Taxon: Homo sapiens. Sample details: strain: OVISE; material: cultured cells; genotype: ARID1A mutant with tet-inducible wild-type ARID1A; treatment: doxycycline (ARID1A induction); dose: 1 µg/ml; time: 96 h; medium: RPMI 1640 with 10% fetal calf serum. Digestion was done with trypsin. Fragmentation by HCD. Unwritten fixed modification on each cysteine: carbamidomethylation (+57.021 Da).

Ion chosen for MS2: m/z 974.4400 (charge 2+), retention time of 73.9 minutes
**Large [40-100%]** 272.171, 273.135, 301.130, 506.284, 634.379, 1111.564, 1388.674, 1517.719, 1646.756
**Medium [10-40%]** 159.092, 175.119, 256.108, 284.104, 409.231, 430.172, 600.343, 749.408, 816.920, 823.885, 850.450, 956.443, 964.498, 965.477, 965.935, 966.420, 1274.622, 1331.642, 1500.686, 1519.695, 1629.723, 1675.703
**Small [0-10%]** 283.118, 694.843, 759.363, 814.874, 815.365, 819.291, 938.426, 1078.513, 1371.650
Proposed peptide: NWEEGGYFNTDKPHPR via the M+1 peak
Certainty: 90%
Formula: C87H119N25O27; Share of listed intensity explained: 88%; Bonds covered: 14 of 15; Protein: Fatty acid CoA ligase Acsl3 (ACSL3, O95573); Species: Homo sapiens
Labelled peaks:
175.119  y_1
272.171  y_2
409.231  y_3
506.284  y_4
634.379  y_5
749.408  y_6
850.450  y_7
964.498  y_8
1111.564  y_9
1274.622  y_10
1331.642  y_11
1388.674  y_12
694.843  y_12 2+
1517.719  y_13
759.363  y_13 2+
1646.756  y_14
823.885  y_14 2+
301.130  b_2
430.172  b_3
1675.703  b_14
1371.650  y_12-NH3
1500.686  y_13-NH3
1629.723  y_14-NH3
814.874  y_14-H2O 2+
815.365  y_14-NH3 2+
283.118  b_2-H2O
284.104  b_2-NH3
819.291  b_7-NH3
273.135  a_2
159.092  imm. W